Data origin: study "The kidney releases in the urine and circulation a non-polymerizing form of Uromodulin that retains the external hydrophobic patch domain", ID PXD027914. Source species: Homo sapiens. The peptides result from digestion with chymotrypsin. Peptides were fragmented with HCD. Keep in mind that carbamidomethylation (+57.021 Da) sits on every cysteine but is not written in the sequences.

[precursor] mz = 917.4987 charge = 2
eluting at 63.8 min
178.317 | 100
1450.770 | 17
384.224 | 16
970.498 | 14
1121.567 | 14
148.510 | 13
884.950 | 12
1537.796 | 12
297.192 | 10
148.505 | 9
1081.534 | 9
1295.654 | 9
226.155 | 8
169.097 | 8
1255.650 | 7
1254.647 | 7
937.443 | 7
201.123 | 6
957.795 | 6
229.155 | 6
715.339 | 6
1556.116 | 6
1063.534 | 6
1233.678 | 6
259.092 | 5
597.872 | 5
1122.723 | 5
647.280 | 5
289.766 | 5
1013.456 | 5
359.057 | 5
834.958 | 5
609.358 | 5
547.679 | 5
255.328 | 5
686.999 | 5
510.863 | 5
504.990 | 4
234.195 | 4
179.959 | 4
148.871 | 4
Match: APKSPVGVQPILNEHTF (prob. 0.90)
Modifications: none
Molecular formula: C84H132N22O24
Error: +2.4 ppm
Explained intensity: 28%
Protein: Haptoglobin-related protein (HPR, P00739)
Protein positions: 265-281
Species: Homo sapiens
Termini: one end was not made by the enzyme
Stretches of unproven order: A1-P2, P5-V6, G7-Q9, P10-L12, N13-T16
Assignments: 169.097 (b2) | 297.192 (b3) | 384.224 (b4) | 647.280 (y5) | 834.958 (b16++) | 970.498 (y8) | 1081.534 (y9-NH3) | 1254.647 (y11) | 1255.650 (y11 isotope) | 1450.770 (y13) | 1537.796 (y14)